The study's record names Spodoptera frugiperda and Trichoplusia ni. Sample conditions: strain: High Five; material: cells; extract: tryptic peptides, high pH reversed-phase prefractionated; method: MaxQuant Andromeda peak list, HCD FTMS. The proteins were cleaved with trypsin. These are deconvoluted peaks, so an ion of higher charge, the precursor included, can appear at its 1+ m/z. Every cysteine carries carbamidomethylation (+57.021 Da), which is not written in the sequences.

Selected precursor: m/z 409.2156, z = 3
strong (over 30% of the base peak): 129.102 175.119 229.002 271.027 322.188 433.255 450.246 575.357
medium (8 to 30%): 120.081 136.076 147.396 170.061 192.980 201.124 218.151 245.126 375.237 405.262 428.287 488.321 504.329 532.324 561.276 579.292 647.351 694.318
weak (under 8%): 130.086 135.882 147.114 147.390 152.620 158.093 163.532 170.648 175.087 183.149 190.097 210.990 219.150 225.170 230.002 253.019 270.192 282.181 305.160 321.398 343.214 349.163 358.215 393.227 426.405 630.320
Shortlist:
* RIYVDEGAFR (99%)
Modified residues: none | Calculated monoisotopic mass: 1224.6251 Da | Species: Trichoplusia ni | Observed mass: 1224.625 Da
Annotated peaks:
b3: 433.255
y4: 450.246
y1: 175.119
y2: 322.188
Imm-F: 120.081
b5: 647.351
Imm-Y: 136.076
a3: 405.262
a4: 504.329
y6: 694.318
y5: 579.292
y5-H2O: 561.276
b4: 532.324
y1-NH3: 158.093
b2: 270.192
b5-NH3: 630.320
y2-NH3: 305.160
y3: 393.227